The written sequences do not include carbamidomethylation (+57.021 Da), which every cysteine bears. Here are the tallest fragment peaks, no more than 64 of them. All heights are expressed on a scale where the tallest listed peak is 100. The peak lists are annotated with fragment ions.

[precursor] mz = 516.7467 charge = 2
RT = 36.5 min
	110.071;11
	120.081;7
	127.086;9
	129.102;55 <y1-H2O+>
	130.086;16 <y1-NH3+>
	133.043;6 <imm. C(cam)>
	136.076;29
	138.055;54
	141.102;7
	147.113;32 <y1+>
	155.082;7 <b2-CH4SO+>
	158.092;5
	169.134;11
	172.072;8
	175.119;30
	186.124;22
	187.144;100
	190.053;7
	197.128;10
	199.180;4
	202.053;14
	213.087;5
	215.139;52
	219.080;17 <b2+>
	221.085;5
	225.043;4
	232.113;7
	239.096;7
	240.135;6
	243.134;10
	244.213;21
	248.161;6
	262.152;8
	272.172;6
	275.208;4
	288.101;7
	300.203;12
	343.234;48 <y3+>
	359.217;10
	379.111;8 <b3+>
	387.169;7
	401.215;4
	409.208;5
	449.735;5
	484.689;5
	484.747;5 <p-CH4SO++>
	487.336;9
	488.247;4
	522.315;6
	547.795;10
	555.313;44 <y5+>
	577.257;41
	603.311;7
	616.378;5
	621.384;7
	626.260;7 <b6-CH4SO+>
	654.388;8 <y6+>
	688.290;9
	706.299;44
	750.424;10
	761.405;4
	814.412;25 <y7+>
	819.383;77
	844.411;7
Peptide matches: {"AM[Oxidation]CVPDPVK": "very strong, 99%"}
Formula: C43H73N11O14S2
Monoisotopic mass: 1031.4780 Da
Mass error: +0.8 ppm
Cleavages seen: 5 of 8
Protein: glutamine--tRNA ligase (EHI_062700, C4M1P6)
Organism: Entamoeba histolytica
Neutral mass: 1031.479 Da

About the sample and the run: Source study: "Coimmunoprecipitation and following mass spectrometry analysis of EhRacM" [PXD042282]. The sample originates from Entamoeba histolytica HM-1:IMSS. Conditions of this sample: strain: HM-1:IMSS; material: trophozoites; genotype: HA-EhRacM overexpression; treatment: DSP crosslinking; medium: BIS medium; extract: anti-HA co-immunoprecipitation eluate. Protein digestion was performed with trypsin. Instrument for these spectra: Orbitrap Fusion Lumos.